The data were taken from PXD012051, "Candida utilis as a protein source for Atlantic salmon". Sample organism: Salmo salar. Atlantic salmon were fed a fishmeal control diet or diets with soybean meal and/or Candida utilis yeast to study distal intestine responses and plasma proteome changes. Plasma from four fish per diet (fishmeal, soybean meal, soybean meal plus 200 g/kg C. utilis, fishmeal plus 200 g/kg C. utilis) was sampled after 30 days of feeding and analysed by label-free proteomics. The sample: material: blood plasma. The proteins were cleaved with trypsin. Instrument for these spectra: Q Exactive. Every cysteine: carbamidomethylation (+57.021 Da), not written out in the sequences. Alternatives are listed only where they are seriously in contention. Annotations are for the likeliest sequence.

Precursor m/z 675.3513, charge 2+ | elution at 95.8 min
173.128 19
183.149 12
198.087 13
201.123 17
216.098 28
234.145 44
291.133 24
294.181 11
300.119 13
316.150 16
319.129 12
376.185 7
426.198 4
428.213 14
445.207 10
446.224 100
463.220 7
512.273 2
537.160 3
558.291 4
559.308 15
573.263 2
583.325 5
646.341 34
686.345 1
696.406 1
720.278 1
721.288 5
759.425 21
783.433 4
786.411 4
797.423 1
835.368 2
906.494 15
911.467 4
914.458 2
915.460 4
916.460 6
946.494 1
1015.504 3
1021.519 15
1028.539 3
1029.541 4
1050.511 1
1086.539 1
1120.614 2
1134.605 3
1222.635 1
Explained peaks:
* 234.15 = y2 +SK
* 446.22 = y4 +PD
* 559.31 = y5 +L
* 646.34 = y6 +S
* 759.43 = y7 +I
* 906.49 = y8 +F
* 1021.52 = y9 +D
* 1134.61 = y10 +L
* 216.10 = b3 +GAS
* 428.21 = y4-H2O
* 198.09 = b3-H2O
* 426.20 = b5-H2O
* 573.26 = b6-H2O
* 686.35 = b7-H2O
* 173.13 = internal SL-CO
* 201.12 = internal SL
* 300.12 = internal PDS
* 316.15 = internal SLD
* 376.19 = internal LDF
* 463.22 = internal SLDF
Proposed peptide: GASLDFISLPDSK
Confidence in the match: near certain, 99%
Mods: none; Chemical formula: C60H96N14O21; Theoretical neutral mass: 1348.6874 Da; Share of listed intensity explained: 74%; Bond coverage: 8 of 12; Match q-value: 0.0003; Observed mass: 1348.688 Da